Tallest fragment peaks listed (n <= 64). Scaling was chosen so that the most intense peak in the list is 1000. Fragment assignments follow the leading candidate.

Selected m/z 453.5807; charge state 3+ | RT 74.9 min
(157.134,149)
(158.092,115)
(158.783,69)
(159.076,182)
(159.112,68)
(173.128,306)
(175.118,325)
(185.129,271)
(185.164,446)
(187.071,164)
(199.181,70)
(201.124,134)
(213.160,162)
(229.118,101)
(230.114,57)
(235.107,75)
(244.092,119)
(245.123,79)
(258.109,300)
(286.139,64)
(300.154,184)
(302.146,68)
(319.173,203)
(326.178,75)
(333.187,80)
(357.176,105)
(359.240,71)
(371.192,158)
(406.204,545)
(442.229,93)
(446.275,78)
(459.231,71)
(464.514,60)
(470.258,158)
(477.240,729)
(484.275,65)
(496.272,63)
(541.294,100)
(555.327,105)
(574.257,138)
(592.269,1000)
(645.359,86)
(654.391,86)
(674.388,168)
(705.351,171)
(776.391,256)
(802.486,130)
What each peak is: 175.118 (y_1 +R); 319.173 (y_3 +GS); 406.204 (y_4 +S); 477.240 (y_5 +A); 592.269 (y_6 +D); 705.351 (y_7 +L); 776.391 (y_8 +A); 213.160 (b_2 +LV); 470.258 (b_5 +ADA); 654.391 (b_7 +LA); 158.092 (y_1-NH3); 245.123 (y_2-NH3); 302.146 (y_3-NH3); 459.231 (y_5-H2O); 574.257 (y_6-H2O); 185.164 (a_2); 157.134 (internal AL-CO); 159.076 (internal AS); 185.129 (internal AL); 187.071 (internal AD); 201.124 (internal LD-CO); 229.118 (internal LD); 258.109 (internal ADA); 286.139 (internal VAD); 300.154 (internal DAL); 357.176 (internal VADA); 371.192 (internal ADAL)
Top hit: LVADALALDASGSR (99%)
Modifications: none; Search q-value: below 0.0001; Protein match: DUF2863 family protein (Rmet_2494, Q1LKF5); Protein positions: 19-32; Organism: Cupriavidus metallidurans

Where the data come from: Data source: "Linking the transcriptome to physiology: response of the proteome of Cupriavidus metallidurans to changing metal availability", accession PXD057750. The origin of the sample is Cupriavidus metallidurans CH34. Experimental condition: medium: Tris-buffered mineral salt medium with sodium gluconate. Digest: trypsin. Data were collected with HCD fragmentation on Orbitrap Exploris 480.